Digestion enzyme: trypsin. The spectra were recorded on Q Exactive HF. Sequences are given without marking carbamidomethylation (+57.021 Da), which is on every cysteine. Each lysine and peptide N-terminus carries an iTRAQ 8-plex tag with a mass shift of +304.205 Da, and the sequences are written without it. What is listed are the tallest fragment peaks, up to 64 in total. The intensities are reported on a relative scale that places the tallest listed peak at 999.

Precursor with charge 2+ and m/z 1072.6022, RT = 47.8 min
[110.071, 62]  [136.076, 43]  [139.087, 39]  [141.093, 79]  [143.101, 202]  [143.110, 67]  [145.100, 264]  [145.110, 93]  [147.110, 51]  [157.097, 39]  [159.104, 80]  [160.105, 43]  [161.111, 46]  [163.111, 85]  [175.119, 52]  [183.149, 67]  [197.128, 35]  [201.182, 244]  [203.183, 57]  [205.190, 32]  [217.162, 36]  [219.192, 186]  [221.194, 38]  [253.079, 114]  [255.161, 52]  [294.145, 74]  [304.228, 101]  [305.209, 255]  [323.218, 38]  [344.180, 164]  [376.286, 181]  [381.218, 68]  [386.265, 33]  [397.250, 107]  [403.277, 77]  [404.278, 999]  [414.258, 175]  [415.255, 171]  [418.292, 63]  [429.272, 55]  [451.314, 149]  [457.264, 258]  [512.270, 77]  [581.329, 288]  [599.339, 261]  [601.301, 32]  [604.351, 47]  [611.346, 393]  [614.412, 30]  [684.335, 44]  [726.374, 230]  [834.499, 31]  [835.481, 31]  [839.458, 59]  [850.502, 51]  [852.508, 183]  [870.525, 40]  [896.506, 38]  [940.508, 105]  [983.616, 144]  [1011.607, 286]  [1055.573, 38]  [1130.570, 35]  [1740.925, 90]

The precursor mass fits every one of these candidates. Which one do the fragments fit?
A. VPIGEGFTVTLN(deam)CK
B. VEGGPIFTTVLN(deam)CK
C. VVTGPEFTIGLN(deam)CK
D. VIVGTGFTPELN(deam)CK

VPIGEGFTVTLN(deam)CK (A). Counting the matched b and y ions gives 8 for A, 6 for B, 6 for C and 6 for D.

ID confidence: near certain, 99%
Peak annotations:
b1: 404.278
y2: 611.346
cleaved tag: 305.209
y3: 726.374
a1: 376.286
TVTL internal: 415.255
y1: 451.314
y5: 940.508
y13: 1740.925
y4: 839.458
b3: 614.412